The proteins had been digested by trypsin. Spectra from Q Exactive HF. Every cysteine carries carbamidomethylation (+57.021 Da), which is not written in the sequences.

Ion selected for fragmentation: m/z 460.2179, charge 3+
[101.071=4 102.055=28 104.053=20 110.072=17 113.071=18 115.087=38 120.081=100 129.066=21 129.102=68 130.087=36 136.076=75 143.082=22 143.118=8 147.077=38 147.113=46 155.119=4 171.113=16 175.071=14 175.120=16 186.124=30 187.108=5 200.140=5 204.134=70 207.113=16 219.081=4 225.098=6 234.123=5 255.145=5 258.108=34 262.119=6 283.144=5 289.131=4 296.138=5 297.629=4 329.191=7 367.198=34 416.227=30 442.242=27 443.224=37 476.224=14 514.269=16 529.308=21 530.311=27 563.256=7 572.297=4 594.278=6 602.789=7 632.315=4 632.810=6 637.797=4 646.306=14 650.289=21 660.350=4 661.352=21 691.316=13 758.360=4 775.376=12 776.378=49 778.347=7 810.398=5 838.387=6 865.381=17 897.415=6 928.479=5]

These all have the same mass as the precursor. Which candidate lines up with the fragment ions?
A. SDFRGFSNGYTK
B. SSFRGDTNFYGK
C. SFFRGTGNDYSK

Option B.

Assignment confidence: near certain
Fragment matches: {"120.081": "immonium F", "129.102": "y(1)-H2O", "130.087": "y(1)-NH3", "136.076": "immonium Y", "147.077": "a(2)", "147.113": "y(1)", "175.071": "b(2)", "186.124": "y(2)-H2O", "187.108": "y(2)-NH3", "204.134": "y(2)", "234.123": "internal NF-CO", "262.119": "internal NF", "367.198": "y(3)", "476.224": "internal FRGD", "514.269": "y(4)", "594.278": "y(10)-NH3++", "602.789": "y(10)++", "637.797": "y(11)-NH3++", "646.306": "y(11)++", "650.289": "b(6)", "865.381": "b(8)"}